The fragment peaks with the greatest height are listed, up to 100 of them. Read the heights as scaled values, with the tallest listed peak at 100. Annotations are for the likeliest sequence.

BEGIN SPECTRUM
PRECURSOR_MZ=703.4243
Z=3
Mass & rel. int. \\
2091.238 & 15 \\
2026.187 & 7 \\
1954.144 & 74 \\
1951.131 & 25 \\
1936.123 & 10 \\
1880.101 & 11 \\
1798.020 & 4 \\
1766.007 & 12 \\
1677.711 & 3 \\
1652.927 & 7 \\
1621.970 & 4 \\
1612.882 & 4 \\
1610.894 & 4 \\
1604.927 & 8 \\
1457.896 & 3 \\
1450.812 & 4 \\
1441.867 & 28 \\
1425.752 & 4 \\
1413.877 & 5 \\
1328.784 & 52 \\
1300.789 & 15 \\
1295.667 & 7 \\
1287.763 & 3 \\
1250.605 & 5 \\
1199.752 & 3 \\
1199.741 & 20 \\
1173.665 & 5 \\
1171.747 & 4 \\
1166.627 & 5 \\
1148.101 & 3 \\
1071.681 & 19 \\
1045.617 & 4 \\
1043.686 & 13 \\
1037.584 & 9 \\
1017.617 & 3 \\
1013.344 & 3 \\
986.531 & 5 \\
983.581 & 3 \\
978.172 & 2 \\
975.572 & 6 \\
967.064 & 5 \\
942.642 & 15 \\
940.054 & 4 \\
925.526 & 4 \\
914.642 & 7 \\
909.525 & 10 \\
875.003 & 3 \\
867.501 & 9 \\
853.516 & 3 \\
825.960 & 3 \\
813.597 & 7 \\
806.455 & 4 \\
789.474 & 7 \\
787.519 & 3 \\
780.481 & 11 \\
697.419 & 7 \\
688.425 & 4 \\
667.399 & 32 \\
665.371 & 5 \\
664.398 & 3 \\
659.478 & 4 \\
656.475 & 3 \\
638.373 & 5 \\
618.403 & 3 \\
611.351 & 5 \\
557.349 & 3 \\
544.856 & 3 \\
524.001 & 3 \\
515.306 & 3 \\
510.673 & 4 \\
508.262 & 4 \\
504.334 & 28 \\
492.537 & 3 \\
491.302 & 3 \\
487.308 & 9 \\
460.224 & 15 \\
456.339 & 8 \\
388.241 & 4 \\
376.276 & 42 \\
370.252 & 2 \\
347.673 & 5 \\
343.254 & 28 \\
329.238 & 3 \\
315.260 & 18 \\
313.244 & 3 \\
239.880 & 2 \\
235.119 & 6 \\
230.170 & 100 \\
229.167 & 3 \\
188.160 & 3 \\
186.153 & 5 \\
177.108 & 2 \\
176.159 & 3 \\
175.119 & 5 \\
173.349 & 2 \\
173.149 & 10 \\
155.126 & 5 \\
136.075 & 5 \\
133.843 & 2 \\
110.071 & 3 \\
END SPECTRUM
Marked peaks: 376.276 (y(1)), 504.334 (y(2)), 667.399 (y(3)), 780.481 (y(4)), 909.525 (y(5)), 1037.584 (y(6)), 1166.627 (y(7)), 1295.667 (y(8)), 1652.927 (y(9)), 1766.007 (y(10)), 343.254 (b(1)), 456.339 (b(2)), 813.597 (b(3)), 942.642 (b(4)), 1071.681 (b(5)), 1199.741 (b(6)), 1328.784 (b(7)), 1441.867 (b(8)), 1604.927 (b(9)), 487.308 (y(2)-NH3), 875.003 (y(10)-NH3++), 315.260 (a(1)), 914.642 (a(4)), 1043.686 (a(5)), 1171.747 (a(6)), 1300.789 (a(7)), 1413.877 (a(8)), 697.419 (p-H2O+++), 136.075 (immonium Y), 230.170 (whole tag)
Match: [+229.1629]-ILK[+229.1629]EEQELYQK[+229.1629]
Match confidence: 99%
Competing matches: none in contention
Mass error: +0.6 ppm
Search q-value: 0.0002
Protein match: Unconventional myosin-VI (MYO6, A0A8C0MV85)
Taxon: Canis lupus
Measured neutral mass: 2107.251 Da

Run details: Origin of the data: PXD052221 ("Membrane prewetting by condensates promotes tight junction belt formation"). The sample under study is from Canis lupus familiaris. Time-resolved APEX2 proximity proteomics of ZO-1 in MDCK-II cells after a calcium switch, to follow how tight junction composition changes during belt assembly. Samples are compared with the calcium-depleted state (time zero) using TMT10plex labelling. Sample details: strain: MDCK-II. Protein digestion was performed with trypsin. Spectra from Orbitrap Fusion Lumos.